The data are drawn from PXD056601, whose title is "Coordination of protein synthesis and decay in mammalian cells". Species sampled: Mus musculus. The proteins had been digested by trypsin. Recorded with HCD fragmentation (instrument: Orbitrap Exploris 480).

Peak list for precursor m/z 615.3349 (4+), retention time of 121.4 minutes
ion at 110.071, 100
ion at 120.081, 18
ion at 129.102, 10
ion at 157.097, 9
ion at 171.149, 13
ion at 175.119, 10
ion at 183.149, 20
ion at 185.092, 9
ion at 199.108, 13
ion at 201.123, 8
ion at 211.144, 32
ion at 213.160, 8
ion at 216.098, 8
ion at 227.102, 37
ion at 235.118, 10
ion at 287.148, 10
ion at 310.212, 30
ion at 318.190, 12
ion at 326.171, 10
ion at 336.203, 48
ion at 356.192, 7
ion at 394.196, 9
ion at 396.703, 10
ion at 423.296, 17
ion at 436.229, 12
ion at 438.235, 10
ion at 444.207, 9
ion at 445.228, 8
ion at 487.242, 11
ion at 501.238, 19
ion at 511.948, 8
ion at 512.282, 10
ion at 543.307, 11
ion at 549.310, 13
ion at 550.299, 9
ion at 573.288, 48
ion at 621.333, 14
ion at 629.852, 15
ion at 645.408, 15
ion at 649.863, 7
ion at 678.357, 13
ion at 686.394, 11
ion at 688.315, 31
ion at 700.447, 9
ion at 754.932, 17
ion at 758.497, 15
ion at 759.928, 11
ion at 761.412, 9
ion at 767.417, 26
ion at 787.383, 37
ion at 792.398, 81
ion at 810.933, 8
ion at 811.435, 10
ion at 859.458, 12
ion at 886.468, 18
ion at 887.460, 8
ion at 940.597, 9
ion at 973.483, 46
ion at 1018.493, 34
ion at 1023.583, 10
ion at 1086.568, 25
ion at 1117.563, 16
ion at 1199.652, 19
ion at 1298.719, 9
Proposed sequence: NTLDLIAPSPADVQHWVQGLRK, probability 0.90
Chemical formula: C110H176N32O32; Error: -1.0 ppm; Backbone bonds with an ion: 7 of 21; Protein's organism: Mus musculus
Fragment assignments: y6 700.447 | y8 1023.583 | y13++ 767.417 | y13+++ 511.948 | y14++ 810.933 | y15++ 859.458 | b2 216.098 | b4 444.207 | y1-H2O 129.102 | y16-NH3++ 886.468 | immonium H 110.071 | y13+++ M+1 512.282 | y14++ M+1 811.435